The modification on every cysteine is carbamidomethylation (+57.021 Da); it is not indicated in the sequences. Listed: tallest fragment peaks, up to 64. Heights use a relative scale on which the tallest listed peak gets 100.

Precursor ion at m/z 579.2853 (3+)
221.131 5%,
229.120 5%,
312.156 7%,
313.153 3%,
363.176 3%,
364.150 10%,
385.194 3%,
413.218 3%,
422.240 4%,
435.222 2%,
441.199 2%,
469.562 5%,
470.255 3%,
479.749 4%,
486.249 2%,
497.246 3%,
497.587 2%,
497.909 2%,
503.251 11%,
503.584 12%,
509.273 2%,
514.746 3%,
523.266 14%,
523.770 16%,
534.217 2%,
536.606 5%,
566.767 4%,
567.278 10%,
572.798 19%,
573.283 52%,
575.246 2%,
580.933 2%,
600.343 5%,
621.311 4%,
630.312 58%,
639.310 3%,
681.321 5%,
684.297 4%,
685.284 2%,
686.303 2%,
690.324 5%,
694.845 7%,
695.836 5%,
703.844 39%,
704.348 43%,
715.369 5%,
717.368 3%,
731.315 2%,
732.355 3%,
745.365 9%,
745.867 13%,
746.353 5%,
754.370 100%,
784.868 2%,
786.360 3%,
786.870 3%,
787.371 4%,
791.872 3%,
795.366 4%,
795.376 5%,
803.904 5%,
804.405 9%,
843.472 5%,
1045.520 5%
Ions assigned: 600.34 = y5; 715.37 = y6; 843.47 = y7; 422.24 = y7^2+; 479.75 = y8^2+; 1045.52 = y9; 523.27 = y9^2+; 572.80 = y10^2+; 630.31 = y11^2+; 703.84 = y12^2+; 754.37 = y13^2+; 503.25 = y13^3+; 803.90 = y14^2+; 229.12 = b2; 795.38 = b14^2+; 514.75 = y9-NH3^2+; 621.31 = y11-H2O^2+; 694.85 = y12-H2O^2+; 745.37 = y13-H2O^2+; 312.16 = b3-H2O; 786.36 = b14-H2O^2+; 573.28 = parent-H2O^3+; 364.15 = int TFD; 503.58 = y13^3+ iso1; 523.77 = y9^2+ iso1; 704.35 = y12^2+ iso1; 745.87 = y13-H2O^2+ iso1; 804.41 = y14^2+ iso1
Top candidate: EVTFDVSDKDRPAEK (99%)
Modified residues: none
Elemental formula: C74H118N20O28
Monoisotopic mass: 1734.8424 Da
Matched intensity: 80%
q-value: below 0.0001
Observed mass: 1734.834 Da

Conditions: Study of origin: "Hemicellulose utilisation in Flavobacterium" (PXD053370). Sample: Flavobacterium sp. F52. Sample conditions: strain: DSM2064 (UW101); material: whole cells; medium: minimal A medium with glucose. Enzymatic digestion was performed using trypsin. Mass spectrometer: Orbitrap Fusion.